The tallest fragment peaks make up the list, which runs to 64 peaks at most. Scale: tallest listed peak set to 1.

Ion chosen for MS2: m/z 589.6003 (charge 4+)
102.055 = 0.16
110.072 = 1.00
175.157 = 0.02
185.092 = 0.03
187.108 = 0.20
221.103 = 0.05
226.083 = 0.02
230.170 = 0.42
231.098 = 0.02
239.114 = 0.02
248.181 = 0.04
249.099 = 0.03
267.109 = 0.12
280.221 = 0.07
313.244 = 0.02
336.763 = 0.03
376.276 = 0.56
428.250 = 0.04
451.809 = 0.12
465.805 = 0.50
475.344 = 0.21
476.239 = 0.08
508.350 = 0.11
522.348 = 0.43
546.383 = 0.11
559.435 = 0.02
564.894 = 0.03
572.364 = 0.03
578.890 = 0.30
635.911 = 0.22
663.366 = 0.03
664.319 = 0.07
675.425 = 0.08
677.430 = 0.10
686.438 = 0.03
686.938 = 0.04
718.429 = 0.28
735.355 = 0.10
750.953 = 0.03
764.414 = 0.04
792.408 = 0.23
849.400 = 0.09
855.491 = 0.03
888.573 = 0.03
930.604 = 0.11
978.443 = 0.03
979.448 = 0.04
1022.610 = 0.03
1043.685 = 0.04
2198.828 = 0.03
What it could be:
1. (tmt)-K(tmt)LTEIINTEHENVK(tmt) | 0.99
Modifications: a TMT 6/10/11-plex tag on the N-terminus, a TMT 6/10/11-plex tag on K1 and a TMT 6/10/11-plex tag on K14 | Monoisotopic mass: 2354.3778 Da | Matched intensity: 73% | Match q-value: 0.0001 | Precursor neutral mass: 2354.372 Da | Residues the ladder does not order: K1-E4, E11-N12
Identified fragments: 102.06: imm. E | 110.07: imm. H | 230.17: cleaved tag | 231.10: internal-TE | 239.11: internal-EH-CO | 249.10: internal-EH-H2O | 267.11: internal-EH | 376.28: y1 | 428.25: y5^2 | 465.81: b4^2 | 475.34: y2 | 522.35: b5^2 | 559.44: a1 | 572.36: y3-NH3 | 578.89: b6^2 | 635.91: b7^2 | 677.43: b8-H2O^2 | 686.44: b8^2 | 686.94: b8^2 isotope | 718.43: y4 | 750.95: b9^2 | 855.49: y5 | 930.60: b4 | 1043.69: b5

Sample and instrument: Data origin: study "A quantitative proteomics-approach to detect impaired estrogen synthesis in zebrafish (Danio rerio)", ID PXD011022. The analysed material came from Danio rerio. Experimental condition: material: liver; time: 21 days exposure. Digestion of the proteins employed trypsin. Note that the instrument was Q Exactive.